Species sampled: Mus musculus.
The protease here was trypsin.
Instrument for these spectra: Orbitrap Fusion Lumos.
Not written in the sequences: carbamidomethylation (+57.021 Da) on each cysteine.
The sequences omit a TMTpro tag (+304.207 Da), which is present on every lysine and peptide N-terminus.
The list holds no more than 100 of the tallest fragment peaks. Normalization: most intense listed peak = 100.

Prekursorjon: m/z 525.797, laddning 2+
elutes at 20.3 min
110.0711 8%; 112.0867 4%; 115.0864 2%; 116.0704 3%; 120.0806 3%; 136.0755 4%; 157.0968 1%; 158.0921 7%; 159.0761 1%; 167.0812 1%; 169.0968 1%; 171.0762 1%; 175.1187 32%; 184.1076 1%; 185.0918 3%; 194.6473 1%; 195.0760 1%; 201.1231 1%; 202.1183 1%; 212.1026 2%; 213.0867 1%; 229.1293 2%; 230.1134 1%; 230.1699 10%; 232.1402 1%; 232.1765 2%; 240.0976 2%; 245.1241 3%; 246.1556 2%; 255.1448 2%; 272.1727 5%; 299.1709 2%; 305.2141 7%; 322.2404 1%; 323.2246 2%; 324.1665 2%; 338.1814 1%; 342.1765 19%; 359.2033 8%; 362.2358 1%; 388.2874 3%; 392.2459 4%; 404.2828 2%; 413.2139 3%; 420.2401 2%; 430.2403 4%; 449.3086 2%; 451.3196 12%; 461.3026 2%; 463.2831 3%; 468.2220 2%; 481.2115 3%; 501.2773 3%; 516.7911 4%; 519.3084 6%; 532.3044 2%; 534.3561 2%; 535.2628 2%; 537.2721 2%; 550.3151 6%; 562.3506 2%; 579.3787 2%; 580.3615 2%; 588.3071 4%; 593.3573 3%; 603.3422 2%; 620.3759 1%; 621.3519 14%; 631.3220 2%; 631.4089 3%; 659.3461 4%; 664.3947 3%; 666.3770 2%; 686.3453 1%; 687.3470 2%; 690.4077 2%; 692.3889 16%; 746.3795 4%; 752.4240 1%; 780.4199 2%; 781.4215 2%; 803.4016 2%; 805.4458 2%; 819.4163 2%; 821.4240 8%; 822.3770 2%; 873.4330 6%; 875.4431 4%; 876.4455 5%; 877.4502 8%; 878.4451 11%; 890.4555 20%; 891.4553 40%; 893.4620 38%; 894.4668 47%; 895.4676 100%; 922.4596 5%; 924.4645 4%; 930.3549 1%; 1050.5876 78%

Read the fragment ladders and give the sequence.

The precursor ion at m/z 525.797 carries charge 2+, so its neutral mass is 1049.579 Da.

y series | from C-terminus | start H2O + H+ (19.018):
y1 175.1187: +156.1009 = R
y3 359.2033: +184.0846 = perhaps P + S (order unknown)
y4 430.2403: +71.0370 = A
y5 501.2773: +71.0370 = A
y6 588.3071: +87.0298 = S
y7 659.3461: +71.0390 = A
Gap from the last y ion to MH+: 391.24 = S with the terminal +304.21

b ions read from the N-terminal end; the starting point is a proton (1.007):
b1 392.2459: +391.2386 = S with the terminal +304.21
b2 463.2831: +71.0372 = A
b3 550.3151: +87.0320 = S
b4 621.3519: +71.0368 = A
b5 692.3889: +71.0370 = A
Taking water and the last b ion from MH+ leaves 340.19 = unidentified residues

Putting the steps together: SASAA[184.0846 Da]R. This is not a full sequence.

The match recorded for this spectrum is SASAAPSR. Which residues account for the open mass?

Gap 184.0846 -> PS (184.085)
Its calculated mass is 1049.579 Da, and the precursor gives 1049.579.

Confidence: firm
Peaks accounted for: 112.09 [immonium R-NH3] | 158.09 [y1-NH3] | 175.12 [y1] | 212.10 [int. ASA-H2O] | 230.11 [int. ASA] | 245.12 [y2-NH3] | 305.21 [intact tag] | 342.18 [y3-NH3] | 359.20 [y3] | 392.25 [b1] | 413.21 [y4-NH3] | 430.24 [y4] | 463.28 [b2] | 501.28 [y5] | 516.79 [parent-H2O 2+] | 532.30 [b3-H2O] | 550.32 [b3] | 588.31 [y6] | 593.36 [a4] | 603.34 [b4-H2O] | 621.35 [b4] | 659.35 [y7] | 664.39 [a5] | 692.39 [b5] | 1050.59 [parent]